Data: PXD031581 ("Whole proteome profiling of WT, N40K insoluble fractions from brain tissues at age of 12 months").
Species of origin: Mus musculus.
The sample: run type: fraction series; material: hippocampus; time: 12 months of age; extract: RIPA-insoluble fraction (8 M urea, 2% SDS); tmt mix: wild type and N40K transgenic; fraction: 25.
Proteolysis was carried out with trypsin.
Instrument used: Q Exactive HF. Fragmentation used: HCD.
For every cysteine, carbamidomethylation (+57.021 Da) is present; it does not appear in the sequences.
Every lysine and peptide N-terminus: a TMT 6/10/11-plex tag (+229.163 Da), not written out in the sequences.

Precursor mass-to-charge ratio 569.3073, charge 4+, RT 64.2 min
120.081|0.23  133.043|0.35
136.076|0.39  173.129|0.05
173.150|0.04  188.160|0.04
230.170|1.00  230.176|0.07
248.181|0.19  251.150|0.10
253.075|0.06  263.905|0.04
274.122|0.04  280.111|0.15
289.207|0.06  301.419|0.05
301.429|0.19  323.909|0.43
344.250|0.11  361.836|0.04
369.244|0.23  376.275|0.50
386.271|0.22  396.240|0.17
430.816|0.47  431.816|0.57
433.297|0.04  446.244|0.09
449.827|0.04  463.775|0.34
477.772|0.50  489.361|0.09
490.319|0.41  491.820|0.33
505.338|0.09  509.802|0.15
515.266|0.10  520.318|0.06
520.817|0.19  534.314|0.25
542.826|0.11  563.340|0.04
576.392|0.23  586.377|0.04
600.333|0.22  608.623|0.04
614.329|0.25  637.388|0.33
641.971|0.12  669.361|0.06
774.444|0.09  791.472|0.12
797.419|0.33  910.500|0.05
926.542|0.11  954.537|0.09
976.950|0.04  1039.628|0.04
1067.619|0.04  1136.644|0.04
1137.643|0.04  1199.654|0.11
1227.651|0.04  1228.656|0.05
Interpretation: RPPPNYLCHLCFNK 99%
Modified residues: only the fixed ones
Intensity explained: 51%
Backbone bonds with an ion: 10 of 13
Species: Mus musculus
Residues the ladder does not order: P2-N5
Fragment matches: 120.08: imm F, 133.04: imm C(cam), 136.08: imm Y, 230.17: whole tag, 376.28: y1+, 386.27: b1+, 396.24: b5++, 477.77: b6++, 490.32: y2+, 534.31: b7++, 614.33: b8++, 637.39: y3+, 774.44: b5-NH3+, 791.47: b5+, 797.42: y4+, 910.50: y5+, 926.54: a6+, 954.54: b6+, 1039.63: a7+, 1067.62: b7+, 1199.65: a8+, 1227.65: b8+, 1228.66: b8+ 13C